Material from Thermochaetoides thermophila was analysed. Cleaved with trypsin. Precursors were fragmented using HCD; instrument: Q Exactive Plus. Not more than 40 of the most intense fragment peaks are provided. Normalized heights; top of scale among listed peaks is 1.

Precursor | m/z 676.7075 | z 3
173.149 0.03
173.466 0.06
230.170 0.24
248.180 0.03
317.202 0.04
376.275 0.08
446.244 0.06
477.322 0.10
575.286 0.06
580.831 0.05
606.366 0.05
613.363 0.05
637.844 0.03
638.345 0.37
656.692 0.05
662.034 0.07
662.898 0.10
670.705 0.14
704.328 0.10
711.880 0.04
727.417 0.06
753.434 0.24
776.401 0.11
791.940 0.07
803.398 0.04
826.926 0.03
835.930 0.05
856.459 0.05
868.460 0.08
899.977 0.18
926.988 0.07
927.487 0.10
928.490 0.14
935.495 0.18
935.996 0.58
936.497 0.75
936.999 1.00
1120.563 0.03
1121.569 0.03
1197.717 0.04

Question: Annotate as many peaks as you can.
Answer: [(376.275, "y1"), (477.322, "y2"), (606.366, "y3"), (753.434, "y4"), (868.460, "y5"), (613.363, "y6++"), (662.898, "y7++"), (727.417, "y8++"), (791.940, "y9++"), (856.459, "y10++"), (317.202, "b1"), (446.244, "b2"), (575.286, "b3"), (704.328, "b4"), (803.398, "b5"), (580.831, "b6++"), (638.345, "b7++"), (711.880, "b8++"), (776.401, "b9++"), (826.926, "b10++"), (670.705, "precursor-H2O+++"), (230.170, "cleaved tag")]

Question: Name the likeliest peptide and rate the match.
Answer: (+229.16)-SEEEVK(+229.16)DFETK(+229.16)
Confidence: 99%
Competing matches: none

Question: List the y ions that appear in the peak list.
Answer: y1, y2, y3, y4, y5, y6, y7, y8, y9 and y10.